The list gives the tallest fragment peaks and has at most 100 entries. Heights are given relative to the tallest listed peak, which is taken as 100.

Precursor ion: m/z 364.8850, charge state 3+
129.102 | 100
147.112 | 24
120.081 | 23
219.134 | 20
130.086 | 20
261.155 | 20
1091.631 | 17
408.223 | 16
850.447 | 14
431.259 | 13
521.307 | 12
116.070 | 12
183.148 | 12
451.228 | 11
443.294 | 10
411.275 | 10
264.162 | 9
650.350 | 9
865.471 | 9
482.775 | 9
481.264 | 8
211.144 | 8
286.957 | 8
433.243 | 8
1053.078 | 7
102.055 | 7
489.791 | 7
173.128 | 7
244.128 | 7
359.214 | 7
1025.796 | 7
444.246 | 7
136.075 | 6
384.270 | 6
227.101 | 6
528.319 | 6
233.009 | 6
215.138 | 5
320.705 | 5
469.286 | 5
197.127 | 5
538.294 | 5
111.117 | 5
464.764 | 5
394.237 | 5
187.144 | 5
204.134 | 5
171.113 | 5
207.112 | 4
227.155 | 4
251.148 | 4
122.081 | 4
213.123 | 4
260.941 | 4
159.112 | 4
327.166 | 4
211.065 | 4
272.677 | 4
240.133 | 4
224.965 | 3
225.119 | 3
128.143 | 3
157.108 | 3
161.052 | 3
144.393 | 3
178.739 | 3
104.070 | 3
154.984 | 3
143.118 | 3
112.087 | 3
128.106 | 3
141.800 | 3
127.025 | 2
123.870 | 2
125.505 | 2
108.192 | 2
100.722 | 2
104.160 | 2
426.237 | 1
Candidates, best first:
- KVSKEIFNK: almost certain
Modified residues: none; Error: -0.7 ppm; Explained intensity: 46%; Protein: Exosome complex component RRP46 (EXOSC5, Q9NQT4); Location: 65-73; Taxon: Homo sapiens
Peak annotations: 102.055 is imm E, 120.081 is imm F, 129.102 is y1-H2O+, 130.086 is y1-NH3+, 147.112 is y1+, 211.144 is b2-NH3+, 244.128 is y2-NH3+, 261.155 is y2+, 408.223 is y3+, 433.243 is y7++, 443.294 is b4+, 444.246 is VSKE internal, 464.764 is b8-H2O++, 482.775 is y8++, 521.307 is y4+, 650.350 is y5+, 865.471 is y7+

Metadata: Sampled organism(s): Homo sapiens. Experimental condition: strain: Jurkat; material: cells; health: T-cell acute lymphoblastic leukemia; treatment: lysis with Triton X-100; dose: 0.113% (w/v); detergent concentration: high relative to critical micelle concentration; extract: HLA class I immunoprecipitation (W6/32); fraction: pooled even fractions. No protease digestion was performed before the peptides were measured. Which instrument? Orbitrap Fusion Lumos.